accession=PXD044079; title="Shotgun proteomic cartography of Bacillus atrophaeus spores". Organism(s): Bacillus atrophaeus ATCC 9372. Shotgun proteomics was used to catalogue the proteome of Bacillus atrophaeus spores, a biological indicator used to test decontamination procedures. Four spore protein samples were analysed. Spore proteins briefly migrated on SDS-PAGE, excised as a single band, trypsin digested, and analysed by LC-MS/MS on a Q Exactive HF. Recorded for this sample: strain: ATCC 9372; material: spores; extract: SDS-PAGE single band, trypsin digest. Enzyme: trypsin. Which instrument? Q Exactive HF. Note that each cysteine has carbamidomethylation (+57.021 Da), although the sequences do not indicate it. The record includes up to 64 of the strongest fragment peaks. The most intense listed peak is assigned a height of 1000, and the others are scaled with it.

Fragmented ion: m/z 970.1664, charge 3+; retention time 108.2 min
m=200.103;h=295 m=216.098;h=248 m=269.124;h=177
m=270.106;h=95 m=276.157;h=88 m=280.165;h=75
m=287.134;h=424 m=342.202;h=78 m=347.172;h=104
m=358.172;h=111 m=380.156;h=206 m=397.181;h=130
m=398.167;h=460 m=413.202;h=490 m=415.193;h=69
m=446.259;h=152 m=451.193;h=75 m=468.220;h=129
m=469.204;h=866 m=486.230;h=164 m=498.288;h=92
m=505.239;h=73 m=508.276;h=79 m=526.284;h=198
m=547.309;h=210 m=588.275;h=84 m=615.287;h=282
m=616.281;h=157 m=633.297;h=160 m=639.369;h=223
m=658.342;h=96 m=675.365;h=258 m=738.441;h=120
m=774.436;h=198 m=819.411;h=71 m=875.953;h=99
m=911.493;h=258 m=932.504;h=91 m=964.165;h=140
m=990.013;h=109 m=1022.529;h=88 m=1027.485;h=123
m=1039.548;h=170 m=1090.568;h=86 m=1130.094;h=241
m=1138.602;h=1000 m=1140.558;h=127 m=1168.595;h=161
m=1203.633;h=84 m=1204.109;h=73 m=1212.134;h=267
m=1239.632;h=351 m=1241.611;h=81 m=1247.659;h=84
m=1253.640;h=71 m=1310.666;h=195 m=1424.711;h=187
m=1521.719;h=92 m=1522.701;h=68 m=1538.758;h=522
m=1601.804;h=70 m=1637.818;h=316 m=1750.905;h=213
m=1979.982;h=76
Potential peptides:
- QASQAFPSIDILVNNAAEQHVQTGIEK	99%
Formula: C126H202N36O43
Precursor error: +1.6 ppm
Intensity explained: 88%
From protein: Oxidoreductase (BATR1942_02850, A0ABM5LUI0)
Protein positions: 112-138
Precursor neutral mass: 2907.477 Da
Assigned peaks: b2 (200.10); int. SQ (216.10); b3-H2O (269.12); b3-NH3 (270.11); y2 (276.16); b3 (287.13); int. IDI (342.20); int. QAF (347.17); int. ASQA (358.17); b4-H2O (397.18); b4-NH3 (398.17); int. PSID (413.20); b4 (415.19); y4 (446.26); b5-H2O (468.22); b5-NH3 (469.20); b5 (486.23); int. PSIDI (526.28); y5 (547.31); b6-H2O (615.29); b6 (633.30); int. PSIDIL (639.37); y6-NH3 (658.34); y6 (675.37); y7 (774.44); y15^2+ (819.41); y16^2+ (875.95); y8 (911.49); y17^2+ (932.50); parent-H2O^3+ (964.17); y18^2+ (990.01); y9-NH3 (1022.53); b10-H2O (1027.49); y9 (1039.55); y21-NH3^2+ (1130.09); y21^2+ (1138.60); b11-H2O (1140.56); y10 (1168.60); y22^2+ (1212.13); y11 (1239.63); y23^2+ (1247.66); b12-H2O (1253.64); y12 (1310.67); y13 (1424.71); y14-NH3 (1521.72); y14 (1538.76); y15 (1637.82); y16 (1750.91); b19-H2O (1979.98)